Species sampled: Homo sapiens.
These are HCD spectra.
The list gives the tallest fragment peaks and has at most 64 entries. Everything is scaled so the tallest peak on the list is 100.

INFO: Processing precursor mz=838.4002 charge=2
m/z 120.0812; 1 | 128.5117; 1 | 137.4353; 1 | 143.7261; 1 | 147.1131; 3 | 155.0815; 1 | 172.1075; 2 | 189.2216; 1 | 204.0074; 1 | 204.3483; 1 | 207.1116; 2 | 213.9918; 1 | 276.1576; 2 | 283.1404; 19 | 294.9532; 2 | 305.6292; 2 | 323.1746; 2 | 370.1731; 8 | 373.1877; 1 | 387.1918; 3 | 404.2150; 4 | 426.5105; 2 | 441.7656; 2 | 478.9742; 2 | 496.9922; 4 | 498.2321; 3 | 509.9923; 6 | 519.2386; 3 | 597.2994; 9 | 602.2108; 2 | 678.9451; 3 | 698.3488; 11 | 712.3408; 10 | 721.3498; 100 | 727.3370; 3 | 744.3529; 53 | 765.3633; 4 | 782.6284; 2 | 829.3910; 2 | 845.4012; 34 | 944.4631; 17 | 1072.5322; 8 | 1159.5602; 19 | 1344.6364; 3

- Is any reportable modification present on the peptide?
  Nope.

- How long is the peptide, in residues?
  15 amino acid residues.

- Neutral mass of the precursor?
  1674.786 Da = 2 × (m/z − 1.00728).

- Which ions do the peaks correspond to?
  147.1131 [y1 +K], 276.1576 [y2 +E], 404.2150 [y3 +Q], 519.2386 [y4 +D], 744.3529 [y6 +PQ], 845.4012 [y7 +T], 944.4631 [y8 +V], 1072.5322 [y9 +Q], 1159.5602 [y10 +S], 1344.6364 [y12 +GQ], 721.3498 [y13(2+) +P], 387.1918 [y3-NH3], 712.3408 [y13-H2O(2+)], 207.1116 [a2], 829.3910 [precursor-H2O(2+)], 155.0815 [internal PG], 283.1404 [internal PGQ], 370.1731 [internal SPGQ], 498.2321 [internal PGQSQ], 597.2994 [internal PGQSQV], 120.0812 [Imm-F]

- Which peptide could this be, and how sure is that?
  * FSPGQSQVTPQDQEK [99%]

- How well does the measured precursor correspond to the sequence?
  By calculation the m/z is 838.3997, which means an error of +0.5 ppm.